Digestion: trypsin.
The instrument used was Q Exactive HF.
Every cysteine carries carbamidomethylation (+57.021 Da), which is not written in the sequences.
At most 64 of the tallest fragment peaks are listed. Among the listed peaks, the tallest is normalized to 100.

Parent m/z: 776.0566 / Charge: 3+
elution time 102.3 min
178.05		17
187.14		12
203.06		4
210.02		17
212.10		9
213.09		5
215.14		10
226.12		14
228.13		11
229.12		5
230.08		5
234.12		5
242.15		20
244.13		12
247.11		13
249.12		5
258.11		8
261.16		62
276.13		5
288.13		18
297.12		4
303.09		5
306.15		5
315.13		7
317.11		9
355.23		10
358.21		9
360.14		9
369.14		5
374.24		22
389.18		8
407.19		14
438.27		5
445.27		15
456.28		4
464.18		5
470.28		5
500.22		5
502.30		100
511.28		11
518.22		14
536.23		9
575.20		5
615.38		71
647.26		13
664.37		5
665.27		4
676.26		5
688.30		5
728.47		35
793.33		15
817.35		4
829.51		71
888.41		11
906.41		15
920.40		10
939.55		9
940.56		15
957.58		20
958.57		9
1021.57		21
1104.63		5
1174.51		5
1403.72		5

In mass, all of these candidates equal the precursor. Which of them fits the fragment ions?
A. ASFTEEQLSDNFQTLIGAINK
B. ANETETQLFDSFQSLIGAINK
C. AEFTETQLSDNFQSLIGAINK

A (ASFTEEQLSDNFQTLIGAINK). Matching b and y ions: 15 for A, 7 for B and 6 for C.

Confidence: 0.99
Interpreted peaks:
ion	m/z
internal TL-CO	187.14
internal SD	203.06
internal TL	215.14
internal IN	228.13
internal DN	230.08
internal QL	242.15
y2-NH3	244.13
internal FT	249.12
internal EQ	258.11
y2	261.16
internal FQ	276.13
b3-H2O	288.13
b3	306.15
internal SDN	317.11
internal LIGA	355.23
internal TEE	360.14
y3	374.24
b4-H2O	389.18
b4	407.19
y4	445.27
internal QTLI	456.28
internal SDNF	464.18
y9-H2O^2+	470.28
y5	502.30
b5-H2O	518.22
b5	536.23
y6	615.38
b6-H2O	647.26
b6	665.27
y7	728.47
b7	793.33
y8	829.51
b8-H2O	888.41
b8	906.41
y9-H2O	939.55
y9-NH3	940.56
y9	957.58
y10	1104.63
y13-NH3	1403.72